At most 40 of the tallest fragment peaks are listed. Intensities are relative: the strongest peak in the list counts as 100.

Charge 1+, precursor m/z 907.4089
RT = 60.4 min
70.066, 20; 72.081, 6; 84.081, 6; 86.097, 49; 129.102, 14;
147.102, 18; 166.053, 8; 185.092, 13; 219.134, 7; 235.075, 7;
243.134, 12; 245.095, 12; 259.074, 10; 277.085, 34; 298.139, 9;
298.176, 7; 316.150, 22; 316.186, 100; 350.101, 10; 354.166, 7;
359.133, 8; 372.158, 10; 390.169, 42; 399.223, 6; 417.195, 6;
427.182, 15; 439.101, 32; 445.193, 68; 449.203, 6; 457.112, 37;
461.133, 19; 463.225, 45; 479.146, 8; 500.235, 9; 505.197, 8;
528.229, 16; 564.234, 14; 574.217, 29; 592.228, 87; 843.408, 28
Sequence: SDLEM[+15.9949]PSL
Match probability: 99%
Modifications: oxidation on M5
Formula: C37H62N8O16S
Bonds covered: 4 of 7
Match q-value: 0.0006
Observed mass: 906.402 Da
Order not fixed by the main ion series: S1-L3, S7-L8
Ions assigned:
70.066  immonium P
86.097  immonium L/I
185.092  int PS
219.134  y2
243.134  int LE
245.095  int M[+15.9949]P
259.074  int EM[+15.9949]-H2O
277.085  int EM[+15.9949]
298.176  y3-H2O
316.150  b3
316.186  y3
372.158  int LEM[+15.9949]-H2O
390.169  int LEM[+15.9949]
399.223  y4-CH4SO
417.195  a4
427.182  b4-H2O
445.193  b4
463.225  y4
505.197  int DLEM[+15.9949]
528.229  b5-CH4SO
564.234  a5
574.217  b5-H2O
592.228  b5
843.408  precursor-CH4SO

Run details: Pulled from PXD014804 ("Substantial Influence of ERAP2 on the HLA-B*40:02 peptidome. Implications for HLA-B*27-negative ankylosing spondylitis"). This one is from Homo sapiens. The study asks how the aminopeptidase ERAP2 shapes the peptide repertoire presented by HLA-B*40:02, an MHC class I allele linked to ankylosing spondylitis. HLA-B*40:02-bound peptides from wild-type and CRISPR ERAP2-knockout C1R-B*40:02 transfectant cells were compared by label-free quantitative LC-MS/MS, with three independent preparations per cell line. Recorded for this sample: strain: HMy2.C1R transfected with HLA-B*40:02; material: B lymphoblastoid cells; extract: HLA class I-bound peptides (W6/32 immunoaffinity, acid elution). No enzymatic digestion preceded the measurement of these peptides. Note that the data were acquired on Q Exactive with HCD fragmentation.